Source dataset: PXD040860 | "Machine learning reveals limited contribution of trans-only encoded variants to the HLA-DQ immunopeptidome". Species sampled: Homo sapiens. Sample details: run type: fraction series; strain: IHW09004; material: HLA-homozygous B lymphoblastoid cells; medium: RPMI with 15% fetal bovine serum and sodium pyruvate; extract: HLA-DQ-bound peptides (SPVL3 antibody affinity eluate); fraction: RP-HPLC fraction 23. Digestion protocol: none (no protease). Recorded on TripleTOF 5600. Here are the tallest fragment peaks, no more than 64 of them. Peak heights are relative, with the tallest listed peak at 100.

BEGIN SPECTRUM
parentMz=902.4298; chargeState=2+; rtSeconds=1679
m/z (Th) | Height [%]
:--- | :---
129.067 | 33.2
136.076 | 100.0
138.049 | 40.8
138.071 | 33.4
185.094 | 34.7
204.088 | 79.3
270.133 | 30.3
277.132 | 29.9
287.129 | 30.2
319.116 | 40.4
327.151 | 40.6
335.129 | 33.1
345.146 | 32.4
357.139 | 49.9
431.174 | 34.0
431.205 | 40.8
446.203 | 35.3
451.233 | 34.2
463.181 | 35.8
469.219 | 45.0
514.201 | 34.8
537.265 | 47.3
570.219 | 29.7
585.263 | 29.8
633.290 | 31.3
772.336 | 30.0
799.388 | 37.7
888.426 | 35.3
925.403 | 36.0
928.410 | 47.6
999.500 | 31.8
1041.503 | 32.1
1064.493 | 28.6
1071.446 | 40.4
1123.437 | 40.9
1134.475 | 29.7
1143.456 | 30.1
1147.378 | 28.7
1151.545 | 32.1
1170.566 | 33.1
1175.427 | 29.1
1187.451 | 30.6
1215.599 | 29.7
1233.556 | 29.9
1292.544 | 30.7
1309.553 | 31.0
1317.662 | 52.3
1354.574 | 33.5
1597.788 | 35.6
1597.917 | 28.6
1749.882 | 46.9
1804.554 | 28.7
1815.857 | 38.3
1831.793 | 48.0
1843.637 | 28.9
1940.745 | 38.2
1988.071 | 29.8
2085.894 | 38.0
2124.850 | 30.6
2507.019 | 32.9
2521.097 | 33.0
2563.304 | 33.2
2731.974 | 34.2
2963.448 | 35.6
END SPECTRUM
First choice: TGGEAAFELETLDLSHN
P(correct): 99%
Elemental formula: C77H118N20O30; Bonds covered: 8 of 16; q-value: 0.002; Protein: Transforming growth factor beta activator LRRC33 (NRROS, Q86YC3)
Assigned peaks:
- 345.146: b4+
- 357.139: y3+
- 469.219: b6-H2O+
- 585.263: y5+
- 799.388: y7+
- 928.410: y8+
- 1041.503: y9+
- 1170.566: y10+
- 1317.662: y11+